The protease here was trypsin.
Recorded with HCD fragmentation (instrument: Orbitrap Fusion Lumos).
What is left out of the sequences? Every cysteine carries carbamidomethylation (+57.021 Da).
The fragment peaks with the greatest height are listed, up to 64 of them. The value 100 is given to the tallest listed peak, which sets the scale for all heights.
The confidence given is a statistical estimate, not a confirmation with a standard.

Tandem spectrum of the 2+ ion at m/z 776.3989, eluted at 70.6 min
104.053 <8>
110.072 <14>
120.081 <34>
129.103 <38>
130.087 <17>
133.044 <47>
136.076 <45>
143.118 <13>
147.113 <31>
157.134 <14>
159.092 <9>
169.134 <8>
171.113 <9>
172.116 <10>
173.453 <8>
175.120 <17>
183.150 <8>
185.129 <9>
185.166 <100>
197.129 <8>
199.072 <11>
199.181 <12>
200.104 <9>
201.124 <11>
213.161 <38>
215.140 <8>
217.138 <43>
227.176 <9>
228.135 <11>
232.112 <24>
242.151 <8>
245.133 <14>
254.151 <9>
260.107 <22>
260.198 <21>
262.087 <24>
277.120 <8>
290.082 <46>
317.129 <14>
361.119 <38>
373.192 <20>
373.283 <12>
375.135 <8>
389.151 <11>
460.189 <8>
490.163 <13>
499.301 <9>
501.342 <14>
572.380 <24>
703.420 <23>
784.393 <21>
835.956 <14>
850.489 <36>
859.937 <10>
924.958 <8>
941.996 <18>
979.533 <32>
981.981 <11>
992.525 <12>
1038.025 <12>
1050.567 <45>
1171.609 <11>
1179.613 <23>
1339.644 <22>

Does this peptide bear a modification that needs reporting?
No modifications to list.

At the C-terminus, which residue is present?
That is lysine (K).

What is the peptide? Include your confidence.
IVCEAEFMAQIIK
How sure: 99%
Competing matches: -

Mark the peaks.
104.05: imm(M)
120.08: imm(F)
129.10: y(1)-H2O
130.09: y(1)-NH3
133.04: imm(C(cam))
147.11: y(1)
185.17: a(2)
199.18: internal-II-CO
200.10: internal-AQ
213.16: b(2)
227.18: internal-II
232.11: internal-VC-CO
242.15: internal-QI
260.11: internal-VC
260.20: y(2)
262.09: internal-CE-CO
277.12: internal-EF
290.08: internal-CE
361.12: internal-CEA
373.19: b(3)
373.28: y(3)
389.15: internal-VCE
460.19: internal-VCEA
490.16: internal-CEAE
501.34: y(4)
572.38: y(5)
703.42: y(6)
850.49: y(7)
979.53: y(8)
1050.57: y(9)
1179.61: y(10)
1339.64: y(11)